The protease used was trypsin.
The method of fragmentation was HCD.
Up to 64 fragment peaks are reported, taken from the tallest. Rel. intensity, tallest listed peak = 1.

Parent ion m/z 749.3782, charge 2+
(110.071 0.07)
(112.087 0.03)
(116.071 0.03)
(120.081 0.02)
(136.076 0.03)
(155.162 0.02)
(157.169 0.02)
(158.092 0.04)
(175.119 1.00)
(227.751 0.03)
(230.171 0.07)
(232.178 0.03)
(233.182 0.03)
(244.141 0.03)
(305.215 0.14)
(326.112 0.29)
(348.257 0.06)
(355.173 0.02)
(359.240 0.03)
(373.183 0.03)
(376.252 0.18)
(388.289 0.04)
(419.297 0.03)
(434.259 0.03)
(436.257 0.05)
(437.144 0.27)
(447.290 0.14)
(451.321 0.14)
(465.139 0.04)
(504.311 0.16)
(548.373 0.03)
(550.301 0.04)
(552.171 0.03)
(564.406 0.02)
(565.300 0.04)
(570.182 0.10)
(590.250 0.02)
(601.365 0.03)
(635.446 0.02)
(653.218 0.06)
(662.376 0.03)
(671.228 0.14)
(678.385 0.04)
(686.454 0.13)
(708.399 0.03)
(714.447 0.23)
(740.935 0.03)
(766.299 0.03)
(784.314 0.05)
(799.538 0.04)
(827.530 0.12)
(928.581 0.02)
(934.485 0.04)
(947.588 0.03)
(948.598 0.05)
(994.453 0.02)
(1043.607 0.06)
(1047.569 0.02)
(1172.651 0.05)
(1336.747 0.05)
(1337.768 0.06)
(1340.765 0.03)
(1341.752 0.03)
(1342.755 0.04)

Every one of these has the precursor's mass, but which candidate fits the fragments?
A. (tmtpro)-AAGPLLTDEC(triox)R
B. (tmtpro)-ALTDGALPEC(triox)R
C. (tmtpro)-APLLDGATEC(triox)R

A, (tmtpro)-AAGPLLTDEC(triox)R.

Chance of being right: 90%
Assigned peaks:
immonium R-NH3	112.087
y1-NH3	158.092
y1	175.119
tag ion	305.215
y2	326.112
a1	348.257
b1	376.252
a2	419.297
y3-H2O	437.144
b2	447.290
b3	504.311
y4-H2O	552.171
y4	570.182
b4	601.365
y5-H2O	653.218
y5	671.228
a5	686.454
b5	714.447
y6-H2O	766.299
y6	784.314
a6	799.538
b6	827.530
b7	928.581
y8	994.453
b8	1043.607
b9	1172.651